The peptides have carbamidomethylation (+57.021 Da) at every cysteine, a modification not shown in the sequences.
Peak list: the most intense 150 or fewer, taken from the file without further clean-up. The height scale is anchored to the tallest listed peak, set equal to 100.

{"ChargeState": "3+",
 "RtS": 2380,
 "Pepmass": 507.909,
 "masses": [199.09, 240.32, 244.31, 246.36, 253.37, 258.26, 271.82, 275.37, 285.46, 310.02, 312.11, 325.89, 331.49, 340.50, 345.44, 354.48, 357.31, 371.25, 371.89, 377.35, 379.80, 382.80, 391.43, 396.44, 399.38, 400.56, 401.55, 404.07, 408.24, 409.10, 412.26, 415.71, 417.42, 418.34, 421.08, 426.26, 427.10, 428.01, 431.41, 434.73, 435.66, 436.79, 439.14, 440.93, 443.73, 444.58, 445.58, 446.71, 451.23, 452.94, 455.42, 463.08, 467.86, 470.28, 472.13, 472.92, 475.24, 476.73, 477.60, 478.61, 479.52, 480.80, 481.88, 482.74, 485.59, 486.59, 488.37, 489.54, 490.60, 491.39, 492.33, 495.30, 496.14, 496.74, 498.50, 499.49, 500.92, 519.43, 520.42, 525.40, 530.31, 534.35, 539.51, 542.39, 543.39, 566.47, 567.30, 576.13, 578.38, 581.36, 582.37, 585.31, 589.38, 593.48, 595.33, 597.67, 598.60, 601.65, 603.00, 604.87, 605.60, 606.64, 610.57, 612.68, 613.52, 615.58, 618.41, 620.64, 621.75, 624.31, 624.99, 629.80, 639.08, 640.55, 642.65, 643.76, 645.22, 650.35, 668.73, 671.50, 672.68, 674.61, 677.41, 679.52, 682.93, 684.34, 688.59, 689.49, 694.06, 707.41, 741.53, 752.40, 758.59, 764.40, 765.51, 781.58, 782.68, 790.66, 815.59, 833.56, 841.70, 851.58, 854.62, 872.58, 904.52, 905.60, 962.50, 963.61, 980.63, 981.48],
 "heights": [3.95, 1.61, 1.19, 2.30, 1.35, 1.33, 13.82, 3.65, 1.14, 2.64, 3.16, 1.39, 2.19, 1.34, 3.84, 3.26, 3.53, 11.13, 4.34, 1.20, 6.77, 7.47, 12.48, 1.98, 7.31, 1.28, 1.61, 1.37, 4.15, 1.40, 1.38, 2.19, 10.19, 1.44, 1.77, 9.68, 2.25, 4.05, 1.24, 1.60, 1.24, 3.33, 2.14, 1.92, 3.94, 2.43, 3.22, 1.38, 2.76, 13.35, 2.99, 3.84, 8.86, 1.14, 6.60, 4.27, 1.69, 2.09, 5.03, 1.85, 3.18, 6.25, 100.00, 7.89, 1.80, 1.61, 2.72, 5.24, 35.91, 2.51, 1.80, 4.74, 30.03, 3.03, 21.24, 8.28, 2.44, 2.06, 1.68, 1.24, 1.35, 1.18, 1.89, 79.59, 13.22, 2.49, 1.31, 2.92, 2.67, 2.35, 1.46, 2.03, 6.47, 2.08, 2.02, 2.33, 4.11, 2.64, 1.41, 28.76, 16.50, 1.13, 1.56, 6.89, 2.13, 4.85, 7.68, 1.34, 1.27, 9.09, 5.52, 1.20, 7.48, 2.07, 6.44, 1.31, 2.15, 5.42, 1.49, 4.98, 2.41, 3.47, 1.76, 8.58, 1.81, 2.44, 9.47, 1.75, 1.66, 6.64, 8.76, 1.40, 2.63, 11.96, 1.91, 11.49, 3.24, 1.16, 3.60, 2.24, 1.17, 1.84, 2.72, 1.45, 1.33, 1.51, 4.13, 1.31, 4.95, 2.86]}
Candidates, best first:
1. HYYWGGSEPGIQK	99%
Modifications: none | Formula: C71H96N18O20 | Theoretical neutral mass: 1520.7048 Da | Share of listed intensity explained: 39% | Cleavages seen: 7 of 12 | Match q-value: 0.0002 | Source protein: Contactin-associated protein-like 2 (Cntnap2, Q9CPW0) | Precursor neutral mass: 1520.705 Da | Residues the ladder does not order: H1-W4, P9-I11
Identified fragments:
b8-18^2	481.88
y5	542.39
b8^2	490.60
y5^2	271.82
y5 13C	543.39
b6	764.40
b7-18^2	417.42
b7^2	426.26
b12^2	688.59
b11^2	624.31
b12-18^2	679.52
b5	707.41
b4	650.35
y6	671.50
y6 13C	672.68
b6 13C	765.51

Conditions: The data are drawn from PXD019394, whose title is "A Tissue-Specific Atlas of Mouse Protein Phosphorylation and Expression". The sample comes from Mus musculus. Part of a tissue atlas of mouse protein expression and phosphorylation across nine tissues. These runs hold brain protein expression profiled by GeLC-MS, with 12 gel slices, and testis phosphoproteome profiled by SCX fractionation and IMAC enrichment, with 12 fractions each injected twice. Recorded for this sample: run type: fraction series; material: brain; extract: whole proteome, in-gel tryptic digest; fraction: 3. Digest: trypsin. The mass spectrometer used was LTQ Orbitrap, with CID as the fragmentation method. The fragment scans are low resolution (about ±0.5 m/z).